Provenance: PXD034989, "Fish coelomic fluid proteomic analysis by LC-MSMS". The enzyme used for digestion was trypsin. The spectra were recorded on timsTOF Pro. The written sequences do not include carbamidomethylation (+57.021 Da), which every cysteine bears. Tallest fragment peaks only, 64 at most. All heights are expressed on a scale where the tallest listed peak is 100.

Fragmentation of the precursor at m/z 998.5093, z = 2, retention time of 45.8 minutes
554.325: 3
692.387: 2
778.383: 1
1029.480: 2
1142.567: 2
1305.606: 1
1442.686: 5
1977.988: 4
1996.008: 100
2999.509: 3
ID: AAQVALHYLNTNHGSPFR
Probability correct: 60%
Other candidates: none close
Assigned peaks: y9 (1029.480), y10 (1142.567), y11 (1305.606), y12 (1442.686), y13 2+ (778.383), b6 (554.325), prec (1996.008)